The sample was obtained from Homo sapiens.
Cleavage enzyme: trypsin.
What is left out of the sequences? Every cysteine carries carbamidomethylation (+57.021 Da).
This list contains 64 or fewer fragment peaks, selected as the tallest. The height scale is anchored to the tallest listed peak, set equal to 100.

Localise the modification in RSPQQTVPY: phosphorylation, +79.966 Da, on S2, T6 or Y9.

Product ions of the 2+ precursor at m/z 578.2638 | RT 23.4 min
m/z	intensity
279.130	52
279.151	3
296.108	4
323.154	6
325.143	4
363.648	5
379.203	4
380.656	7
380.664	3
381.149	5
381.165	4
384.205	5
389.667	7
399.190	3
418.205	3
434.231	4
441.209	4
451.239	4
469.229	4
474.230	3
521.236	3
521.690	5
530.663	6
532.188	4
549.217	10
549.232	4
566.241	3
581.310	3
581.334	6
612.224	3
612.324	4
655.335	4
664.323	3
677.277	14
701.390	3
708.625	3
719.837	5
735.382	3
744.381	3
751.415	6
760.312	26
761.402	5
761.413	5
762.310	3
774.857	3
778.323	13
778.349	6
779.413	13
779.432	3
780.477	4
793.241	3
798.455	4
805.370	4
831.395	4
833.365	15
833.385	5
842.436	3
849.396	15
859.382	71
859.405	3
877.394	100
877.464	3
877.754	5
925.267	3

The ion evidence from b4+ at 549.217 and b5+ at 677.277 matches a modified S2 and not a modification on T6. Modification at S2 explains b5+ at 677.277, b6+ at 778.323 and b7+ at 877.394; modification at Y9 does not. The site of modification is S2; the peptide is RS(ph)PQQTVPY.

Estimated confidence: probable
Peak assignments: a2+ 296.108, b6-H2O++ 380.664, b6-NH3++ 381.149, b6++ 389.667, b4-H3PO4+ 451.239, b4-NH3+ 532.188, b4+ 549.217, b5+ 677.277, b6-H2O+ 760.312, b6+ 778.323, b7-H3PO4+ 779.413, a7+ 849.396, b7-H2O+ 859.382, b7+ 877.394